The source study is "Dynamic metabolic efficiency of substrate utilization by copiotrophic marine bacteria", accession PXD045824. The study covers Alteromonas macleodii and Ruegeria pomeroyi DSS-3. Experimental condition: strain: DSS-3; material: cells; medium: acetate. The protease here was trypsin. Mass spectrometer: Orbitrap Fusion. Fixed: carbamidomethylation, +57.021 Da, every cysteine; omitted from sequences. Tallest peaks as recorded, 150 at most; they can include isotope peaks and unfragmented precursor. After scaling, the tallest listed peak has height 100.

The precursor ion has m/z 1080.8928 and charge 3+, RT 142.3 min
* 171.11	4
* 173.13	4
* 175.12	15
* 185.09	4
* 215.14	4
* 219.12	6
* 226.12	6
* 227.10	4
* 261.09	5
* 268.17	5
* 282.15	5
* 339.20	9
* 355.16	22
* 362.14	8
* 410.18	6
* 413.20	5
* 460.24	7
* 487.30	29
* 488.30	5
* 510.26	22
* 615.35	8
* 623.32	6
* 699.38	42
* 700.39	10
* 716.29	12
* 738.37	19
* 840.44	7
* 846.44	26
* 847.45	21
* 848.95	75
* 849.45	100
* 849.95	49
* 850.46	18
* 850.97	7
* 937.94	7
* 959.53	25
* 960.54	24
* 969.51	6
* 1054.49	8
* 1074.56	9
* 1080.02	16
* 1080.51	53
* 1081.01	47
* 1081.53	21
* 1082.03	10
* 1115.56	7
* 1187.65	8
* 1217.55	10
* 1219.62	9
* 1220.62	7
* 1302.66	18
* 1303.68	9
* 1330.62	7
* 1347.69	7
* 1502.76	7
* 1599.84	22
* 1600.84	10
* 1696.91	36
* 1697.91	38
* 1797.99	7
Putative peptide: METPEQPQLYLITPPSIDLDLFPDQLAR (confidence 90%)
Elemental formula: C147H230N34O46S
Explained intensity: 72%
From protein: Thiamine-phosphate pyrophosphorylase, putative (SPO2056, Q5LRR9)
Organism: Ruegeria pomeroyi
Measured neutral mass: 3239.657 Da
Residues the ladder does not order: M1-E2, P4-Q6, P7-L9, I12-T13, S16-I17, P23-D24, Q25-A27
Assignments:
y1: 175.12
int(PS): 185.09
int(IT): 215.14
int(QP): 226.12
int(PE): 227.10
b2: 261.09
int(PPS): 282.15
int(PQL): 339.20
int(PEQ): 355.16
b3: 362.14
y4: 487.30
y4 M+1: 488.30
int(PPSID): 510.26
int(PQLYL): 615.35
y6: 699.38
y6 M+1: 700.39
b6: 716.29
y15-NH3^2: 840.44
y7: 846.44
y7 M+1: 847.45
y15^2: 848.95
y15^2 M+1: 849.45
y15^2 M+2: 849.95
y15^2 M+3: 850.46
y8: 959.53
y8 M+1: 960.54
b9: 1054.49
y9: 1074.56
y10: 1187.65
b10: 1217.55
y11: 1302.66
b11: 1330.62
y13: 1502.76
y14: 1599.84
y14 M+1: 1600.84
y15: 1696.91
y15 M+1: 1697.91